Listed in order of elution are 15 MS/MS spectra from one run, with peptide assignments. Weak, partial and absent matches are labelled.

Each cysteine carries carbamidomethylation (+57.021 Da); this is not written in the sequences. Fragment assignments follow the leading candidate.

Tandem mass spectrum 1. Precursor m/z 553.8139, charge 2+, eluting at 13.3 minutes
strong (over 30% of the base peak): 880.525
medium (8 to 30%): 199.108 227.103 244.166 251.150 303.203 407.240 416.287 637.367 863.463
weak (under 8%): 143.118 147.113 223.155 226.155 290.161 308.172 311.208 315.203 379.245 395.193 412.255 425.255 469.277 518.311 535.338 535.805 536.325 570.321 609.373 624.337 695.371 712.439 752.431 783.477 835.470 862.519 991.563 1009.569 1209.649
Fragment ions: -
Best hit: unknown
Precursor neutral mass: 1105.613 Da

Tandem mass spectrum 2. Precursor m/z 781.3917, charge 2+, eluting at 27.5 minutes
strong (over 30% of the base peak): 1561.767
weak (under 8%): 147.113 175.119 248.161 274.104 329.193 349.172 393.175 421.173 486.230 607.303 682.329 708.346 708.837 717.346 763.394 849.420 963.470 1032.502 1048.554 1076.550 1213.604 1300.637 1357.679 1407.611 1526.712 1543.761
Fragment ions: -
Best hit: no peptide assigned
Precursor neutral mass: 1560.769 Da

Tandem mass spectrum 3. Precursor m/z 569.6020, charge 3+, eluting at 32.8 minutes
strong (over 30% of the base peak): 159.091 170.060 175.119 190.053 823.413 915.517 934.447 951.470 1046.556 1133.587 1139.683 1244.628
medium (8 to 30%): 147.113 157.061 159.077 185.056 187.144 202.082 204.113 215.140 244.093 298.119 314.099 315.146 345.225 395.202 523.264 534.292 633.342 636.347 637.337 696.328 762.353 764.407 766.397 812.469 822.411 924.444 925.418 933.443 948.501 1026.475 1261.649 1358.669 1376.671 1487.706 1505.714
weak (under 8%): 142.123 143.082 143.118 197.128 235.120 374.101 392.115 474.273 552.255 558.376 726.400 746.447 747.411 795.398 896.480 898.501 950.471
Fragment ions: 1133.587 [y9], 915.517 [y7], 159.091 [immonium W], 1244.628 [y10-17], 1046.556 [y8], 175.119 [y1], 1261.649 [y10], 1505.714 [y12], 1376.671 [y11], 202.082 [b2], 1487.706 [y12-18], 185.056 [b2-17], 314.099 [b3-17], 1358.669 [y11-18], 558.376 [y4]
Best hit: SNEDQSMGNWQIK(me)R
Reliability: very likely, 85%
Modified residues: methylation on K13
Precursor error: -0.0 ppm
Bond coverage: 8 of 13
Precursor neutral mass: 1705.784 Da

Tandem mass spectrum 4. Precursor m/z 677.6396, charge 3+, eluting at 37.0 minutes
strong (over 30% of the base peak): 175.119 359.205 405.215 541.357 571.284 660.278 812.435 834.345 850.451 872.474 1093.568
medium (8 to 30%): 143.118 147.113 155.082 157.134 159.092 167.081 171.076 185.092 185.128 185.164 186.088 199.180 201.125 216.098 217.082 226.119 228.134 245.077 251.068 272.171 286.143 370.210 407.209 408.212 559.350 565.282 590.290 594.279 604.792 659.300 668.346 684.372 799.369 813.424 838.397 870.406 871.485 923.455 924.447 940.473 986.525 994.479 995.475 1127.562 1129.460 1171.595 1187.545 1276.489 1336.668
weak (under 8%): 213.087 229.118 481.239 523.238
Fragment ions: 834.345 [b7], 359.205 [y3], 571.284 [y5], 812.435 [y8], 175.119 [y1], 405.215 [b3], 590.290 [y11-18(2+)], 286.143 [y5(2+)], 940.473 [y9], 1276.489 [b11], 923.455 [y9-17], 272.171 [b2-18], 370.210 [internal QGAL], 684.372 [y6]
Best hit: K(me)FDGPCDPCQGALPDPSR
Reliability: very likely, 90%
Modified residues: methylation on K1
Precursor error: -0.8 ppm
Bond coverage: 9 of 17
Precursor neutral mass: 2029.897 Da

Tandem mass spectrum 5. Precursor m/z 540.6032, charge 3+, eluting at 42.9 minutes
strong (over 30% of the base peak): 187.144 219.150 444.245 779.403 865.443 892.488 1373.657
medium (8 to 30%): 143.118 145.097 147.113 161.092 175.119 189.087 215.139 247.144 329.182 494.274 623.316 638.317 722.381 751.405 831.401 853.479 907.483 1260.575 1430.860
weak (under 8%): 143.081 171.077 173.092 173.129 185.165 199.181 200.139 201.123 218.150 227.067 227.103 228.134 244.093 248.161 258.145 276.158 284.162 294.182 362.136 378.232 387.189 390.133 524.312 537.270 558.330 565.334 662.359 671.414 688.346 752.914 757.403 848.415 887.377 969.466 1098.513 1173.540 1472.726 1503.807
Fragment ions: 1373.657 [y12], 219.150 [a2], 1260.575 [y11], 147.113 [y1], 247.144 [b2], 1472.726 [y13], 258.145 [y2-18], 276.158 [y2], 1173.540 [y10], 387.189 [y3-18], 887.377 [y7]
Best hit: FVLSSGK(me)FYGDEEK
Reliability: very likely, 85%
Modified residues: methylation on K7
Precursor error: -0.1 ppm
Bond coverage: 7 of 13
Precursor neutral mass: 1618.788 Da

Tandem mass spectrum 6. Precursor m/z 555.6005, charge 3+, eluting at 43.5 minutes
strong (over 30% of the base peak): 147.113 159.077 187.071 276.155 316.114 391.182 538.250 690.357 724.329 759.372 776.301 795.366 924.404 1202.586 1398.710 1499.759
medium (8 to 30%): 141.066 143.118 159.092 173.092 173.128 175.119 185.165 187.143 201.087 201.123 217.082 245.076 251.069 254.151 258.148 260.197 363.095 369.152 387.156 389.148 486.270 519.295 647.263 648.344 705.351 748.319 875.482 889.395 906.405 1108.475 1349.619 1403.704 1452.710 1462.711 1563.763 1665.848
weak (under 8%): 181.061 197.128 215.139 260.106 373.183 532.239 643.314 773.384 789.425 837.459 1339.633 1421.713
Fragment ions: 776.301 [b6], 147.113 [y1], 759.372 [y6-17], 648.344 [y5], 217.082 [a2], 519.295 [y4], 889.395 [b7], 260.197 [y2], 1403.704 [y11-17], 647.263 [b5], 245.076 [b2], 748.319 [a6]
Best hit: DEEK(me)MELQEMQLK
Reliability: likely, 65%
Other candidates: DEE(me)KMELQEMQLK - long shot, 10%; DEE(me)KMEIQEMQLK - long shot, 10%
Precursor neutral mass: 1663.780 Da

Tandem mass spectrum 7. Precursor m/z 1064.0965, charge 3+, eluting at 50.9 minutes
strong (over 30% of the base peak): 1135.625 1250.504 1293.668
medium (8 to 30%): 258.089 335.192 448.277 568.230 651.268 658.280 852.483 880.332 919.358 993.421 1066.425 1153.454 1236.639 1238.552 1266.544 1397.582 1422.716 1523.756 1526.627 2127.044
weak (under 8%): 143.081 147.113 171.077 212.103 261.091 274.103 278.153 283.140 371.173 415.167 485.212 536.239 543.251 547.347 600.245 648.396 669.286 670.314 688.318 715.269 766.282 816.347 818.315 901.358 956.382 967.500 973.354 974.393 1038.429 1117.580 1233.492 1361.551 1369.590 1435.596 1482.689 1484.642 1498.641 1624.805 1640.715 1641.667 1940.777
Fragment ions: 1250.504 [y10], 1266.544 [b10], 1153.454 [b9], 880.332 [y7], 1238.552 [a10], 1397.582 [b11], 658.280 [b5], 993.421 [y8], 1066.425 [b8], 919.358 [b7], 1526.627 [b12], 651.268 [y5], 568.230 [b9-18(2+)], 258.089 [internal PC], 1940.777 [b16], 1435.596 [y12], 1038.429 [a8], 147.113 [y1], 1369.590 [a11], 278.153 [y2], 536.239 [y4], 715.269 [internal PCINDD], 283.140 [internal GQP], 543.251 [b4], 1498.641 [a12], 371.173 [internal PCI], 600.245 [internal PCIND], 261.091 [internal ME], 818.315 [b6]
Best hit: RQEEDCTFSIMENN(deam)GQPCINDDEEMK
Reliability: toss-up, 55%
Other candidates: RQEEDCTFSIMEN(deam)NGQPCINDDEEMK - toss-up, 40%
The doubt is over which residue is modified.
Precursor neutral mass: 3189.268 Da

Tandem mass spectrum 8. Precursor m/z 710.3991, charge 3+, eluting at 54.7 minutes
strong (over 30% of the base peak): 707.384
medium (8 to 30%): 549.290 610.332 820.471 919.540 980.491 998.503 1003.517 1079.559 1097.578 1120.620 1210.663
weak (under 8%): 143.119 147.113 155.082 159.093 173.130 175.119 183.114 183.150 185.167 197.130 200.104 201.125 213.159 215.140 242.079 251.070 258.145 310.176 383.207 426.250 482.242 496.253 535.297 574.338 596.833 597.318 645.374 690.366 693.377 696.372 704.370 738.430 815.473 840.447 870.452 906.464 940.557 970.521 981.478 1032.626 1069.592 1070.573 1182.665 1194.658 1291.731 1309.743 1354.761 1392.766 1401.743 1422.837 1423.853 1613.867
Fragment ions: 707.384 [y7], 998.503 [b11], 820.471 [y8], 1097.578 [b12], 549.290 [b12(2+)], 1210.663 [b13], 919.540 [y9], 980.491 [b11-18], 610.332 [y6], 1079.559 [b12-18], 1032.626 [y10], 175.119 [y1], 496.253 [y5-17], 597.318 [b13-17(2+)], 596.833 [b13-18(2+)], 690.366 [y7-17], 840.447 [b9], 981.478 [b11-17], 1309.743 [b14], 213.159 [internal VL], 1182.665 [a13], 1291.731 [b14-18], 185.167 [internal VL-28], 426.250 [y4], 200.104 [b2], 693.377 [b8-18], 258.145 [internal SAV], 155.082 [internal PG], 645.374 [y13(2+)]
Best hit: QAGLGRAGD(me)SAVLVLPPSPGPR
Reliability: long shot, 25%
Other candidates: QAGLGR(me)AGDSAVLVLPPSPGPR - long shot, 10%
The doubt is over which residue is modified.
Precursor neutral mass: 2128.175 Da

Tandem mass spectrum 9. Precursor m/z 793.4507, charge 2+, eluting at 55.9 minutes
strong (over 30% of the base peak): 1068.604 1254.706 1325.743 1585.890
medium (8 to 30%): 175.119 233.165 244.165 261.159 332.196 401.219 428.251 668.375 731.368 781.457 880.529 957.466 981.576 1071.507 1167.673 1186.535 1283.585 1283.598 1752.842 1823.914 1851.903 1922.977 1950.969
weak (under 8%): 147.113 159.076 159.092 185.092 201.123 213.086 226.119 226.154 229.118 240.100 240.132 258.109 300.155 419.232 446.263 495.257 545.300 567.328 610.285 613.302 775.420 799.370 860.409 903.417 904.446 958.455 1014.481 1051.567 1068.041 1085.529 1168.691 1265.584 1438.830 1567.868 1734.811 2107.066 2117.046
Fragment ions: 1585.890 [precursor], 1068.604 [y9], 1325.743 [y12], 1254.706 [y11], 233.165 [a2], 261.159 [b2], 981.576 [y8], 781.457 [y6], 1167.673 [y10], 332.196 [b3], 880.529 [y7], 401.219 [b4-18], 175.119 [y1], 668.375 [y5], 1438.830 [y13], 419.232 [b4], 201.123 [internal TV], 1051.567 [y9-17], 567.328 [y4], 159.076 [internal AS]
Best hit: FLASVSTVLTSK(me)YR
Reliability: very likely, 85%
Modified residues: methylation on K12
Precursor error: -0.4 ppm
Bond coverage: 11 of 13
Precursor neutral mass: 1584.887 Da

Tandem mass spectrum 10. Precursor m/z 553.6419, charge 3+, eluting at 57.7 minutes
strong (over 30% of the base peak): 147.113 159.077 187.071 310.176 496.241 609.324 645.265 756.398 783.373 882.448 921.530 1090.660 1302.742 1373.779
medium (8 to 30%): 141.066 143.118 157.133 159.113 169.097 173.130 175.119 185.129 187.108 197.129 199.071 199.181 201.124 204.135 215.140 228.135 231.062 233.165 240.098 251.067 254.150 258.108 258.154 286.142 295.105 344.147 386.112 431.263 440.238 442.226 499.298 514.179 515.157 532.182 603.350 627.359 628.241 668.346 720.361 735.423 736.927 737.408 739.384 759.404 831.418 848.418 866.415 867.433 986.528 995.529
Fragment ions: 1302.742 [y12], 187.071 [b2], 1373.779 [y13], 159.077 [a2], 1090.660 [y10], 147.113 [y1], 204.135 [y2], 286.142 [b3], 736.927 [y14(2+)], 159.113 [y3(2+)], 187.108 [y2-17], 431.263 [y4], 603.350 [y11(2+)]
Best hit: GEVAPDAK(me)SFVLNLGK
Reliability: likely, 75%
Other candidates: GEVAPD(me)AKSFVLNLGK - long shot, 5%
The doubt is over which residue is modified.
Precursor neutral mass: 1657.904 Da

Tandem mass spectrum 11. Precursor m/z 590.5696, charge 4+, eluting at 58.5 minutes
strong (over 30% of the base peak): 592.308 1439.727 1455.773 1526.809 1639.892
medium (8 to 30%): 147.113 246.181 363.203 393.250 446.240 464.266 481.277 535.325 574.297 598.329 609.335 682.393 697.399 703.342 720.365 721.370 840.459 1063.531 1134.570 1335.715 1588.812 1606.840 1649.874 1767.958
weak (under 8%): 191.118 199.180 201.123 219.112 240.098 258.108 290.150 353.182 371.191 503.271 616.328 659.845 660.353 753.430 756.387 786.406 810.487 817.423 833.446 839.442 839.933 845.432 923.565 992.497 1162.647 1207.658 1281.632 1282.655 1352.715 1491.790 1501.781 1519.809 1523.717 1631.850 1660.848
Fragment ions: 1526.809 [y14], 592.308 [b5], 1455.773 [y13], 1639.892 [y15], 682.393 [y6], 535.325 [y5], 147.113 [y1], 840.459 [y8], 1588.812 [b14-18], 574.297 [b5-18], 1335.715 [b11], 446.240 [b4-18], 246.181 [y2], 1606.840 [b14], 393.250 [y3], 1767.958 [y16], 703.342 [b6-17], 363.203 [b3], 720.365 [b6], 290.150 [internal AFA], 219.112 [internal AF], 833.446 [b7], 753.430 [y7], 839.442 [b15(2+)], 1501.781 [b13-18], 1207.658 [b10], 191.118 [internal AF-28], 1660.848 [b15-17], 1519.809 [b13], 660.353 [b11-17(2+)+i], 503.271 [internal AFRQ], 659.845 [b11-17(2+)]
Best hit: K(me)GYTQQLAFRQPSSAFAAFVK
Reliability: very likely, 85%
Modified residues: methylation on K1
Precursor error: +0.4 ppm
Bond coverage: 14 of 20
Precursor neutral mass: 2358.249 Da

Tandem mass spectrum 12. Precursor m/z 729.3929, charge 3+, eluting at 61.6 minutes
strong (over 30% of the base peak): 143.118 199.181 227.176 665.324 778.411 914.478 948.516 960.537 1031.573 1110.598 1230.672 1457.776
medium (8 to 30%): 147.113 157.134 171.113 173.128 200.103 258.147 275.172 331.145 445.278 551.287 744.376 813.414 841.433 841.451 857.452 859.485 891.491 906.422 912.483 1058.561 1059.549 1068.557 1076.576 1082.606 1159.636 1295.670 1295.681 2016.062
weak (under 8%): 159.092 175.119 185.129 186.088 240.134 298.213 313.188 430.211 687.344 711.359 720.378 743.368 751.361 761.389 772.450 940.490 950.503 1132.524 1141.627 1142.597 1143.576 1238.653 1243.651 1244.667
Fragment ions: 914.478 [b9], 948.516 [y8], 778.411 [y6], 143.118 [a2], 199.181 [internal II-28], 227.176 [internal II], 665.324 [y5], 1110.598 [b11], 1059.549 [y9-17], 2016.062 [y18], 147.113 [y1], 1076.576 [y9], 331.145 [b3], 171.113 [b2], 857.452 [b8], 551.287 [y4], 1082.606 [a11], 891.491 [y7], 258.147 [y2-17], 1058.561 [y9-18], 1295.681 [b13], 275.172 [y2], 761.389 [y6-17], 1238.653 [b12], 186.088 [internal QG], 430.211 [b4]
Best hit: AVCVLK(me)GDGPVQGIINFEQK
Reliability: likely, 75%
Other candidates: AVCVLKGD(me)GPVQGIINFEQK - long shot, 10%
The doubt is over which residue is modified.
Precursor neutral mass: 2185.157 Da

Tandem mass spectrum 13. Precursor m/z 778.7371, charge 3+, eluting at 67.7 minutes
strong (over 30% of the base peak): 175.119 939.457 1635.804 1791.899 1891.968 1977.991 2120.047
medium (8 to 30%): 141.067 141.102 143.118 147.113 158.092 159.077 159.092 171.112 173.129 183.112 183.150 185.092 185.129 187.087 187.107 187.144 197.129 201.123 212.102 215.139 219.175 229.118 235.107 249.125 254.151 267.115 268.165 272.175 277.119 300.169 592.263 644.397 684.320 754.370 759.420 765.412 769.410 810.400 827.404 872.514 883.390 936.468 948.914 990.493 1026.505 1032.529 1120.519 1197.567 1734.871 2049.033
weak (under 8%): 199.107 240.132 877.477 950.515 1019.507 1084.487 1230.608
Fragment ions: 1791.899 [y16], 1977.991 [y18], 1635.804 [y14], 175.119 [y1], 2049.033 [y19], 159.092 [immonium W], 1734.871 [y15], 215.139 [b2], 187.144 [a2], 268.165 [b3-18], 754.370 [y13(2+)], 197.129 [b2-18], 158.092 [y1-17]
Best hit: LTAASVGVQGSGWGWLGFNK(me)ER
Reliability: long shot, 30%
Other candidates: LTAASVGVQGSGWGWLGFNKE(me)R - long shot, 5%
The doubt is over which residue is modified.
Precursor neutral mass: 2333.189 Da

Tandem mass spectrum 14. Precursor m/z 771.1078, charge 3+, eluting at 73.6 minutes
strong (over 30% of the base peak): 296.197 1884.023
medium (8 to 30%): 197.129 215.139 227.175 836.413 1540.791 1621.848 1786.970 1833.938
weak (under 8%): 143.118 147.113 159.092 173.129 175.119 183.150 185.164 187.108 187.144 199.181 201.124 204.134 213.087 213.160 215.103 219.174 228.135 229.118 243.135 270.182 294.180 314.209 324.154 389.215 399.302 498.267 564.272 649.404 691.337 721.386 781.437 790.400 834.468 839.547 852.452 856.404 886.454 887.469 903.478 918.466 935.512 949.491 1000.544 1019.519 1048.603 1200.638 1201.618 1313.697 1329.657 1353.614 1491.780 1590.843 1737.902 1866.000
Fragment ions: 1884.023 [y17], 296.197 [b3-18], 1786.970 [y16], 215.139 [b2], 197.129 [y3(2+)], 147.113 [y1], 185.164 [internal VL-28], 1866.000 [y17-18], 201.124 [internal TV], 314.209 [b3], 294.180 [y2], 187.144 [a2], 173.129 [internal TV-28], 229.118 [internal LD], 213.160 [internal VL], 324.154 [internal PPE], 228.135 [internal NL], 243.135 [internal EL], 649.404 [y5]
Best hit: LTVLPPELGNLDLTGQKQVFK at M+1
Reliability: near certain, 99%
Modified residues: none
Bond coverage: 8 of 20
Precursor neutral mass: 2310.302 Da (M+1 peak)

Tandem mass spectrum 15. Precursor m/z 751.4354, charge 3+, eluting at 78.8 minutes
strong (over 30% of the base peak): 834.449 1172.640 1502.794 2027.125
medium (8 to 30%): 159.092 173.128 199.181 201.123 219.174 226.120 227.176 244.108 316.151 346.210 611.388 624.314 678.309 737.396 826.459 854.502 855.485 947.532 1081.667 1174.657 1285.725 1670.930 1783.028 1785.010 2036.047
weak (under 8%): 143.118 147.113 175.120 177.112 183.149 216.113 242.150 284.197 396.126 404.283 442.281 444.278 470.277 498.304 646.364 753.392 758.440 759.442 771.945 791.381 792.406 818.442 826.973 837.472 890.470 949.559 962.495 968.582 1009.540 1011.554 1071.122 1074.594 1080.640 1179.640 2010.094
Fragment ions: 834.449 [y7], 1172.640 [y10], 199.181 [a2], 624.314 [y5], 159.092 [immonium W], 1783.028 [y15], 1285.725 [y11], 947.532 [y8], 226.120 [internal PQ], 227.176 [b2], 737.396 [y6], 244.108 [internal GW], 175.120 [y1], 470.277 [b4], 284.197 [b3], 498.304 [internal IQNK(me)], 216.113 [internal GW-28], 442.281 [a4], 242.150 [internal IQ], 949.559 [b8-18]
Best hit: LLGWIQNK(me)LPQLPITNFSR
Reliability: very likely, 85%
Modified residues: methylation on K8
Precursor error: +0.1 ppm
Bond coverage: 10 of 18
Precursor neutral mass: 2251.284 Da

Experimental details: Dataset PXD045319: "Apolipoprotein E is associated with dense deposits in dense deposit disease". The sample under study is from Homo sapiens. The study compares the glomerular proteome of two forms of C3 glomerulopathy, dense deposit disease and C3 glomerulonephritis, to explain why deposits appear dense only in dense deposit disease. Glomeruli were laser-microdissected from kidney biopsies of patient cases and controls and analysed by label-free LC-MS/MS. Recorded for this sample: material: laser-microdissected glomeruli (FFPE kidney biopsy); clinical group: C3 glomerulonephritis. Proteolytic enzyme: trypsin.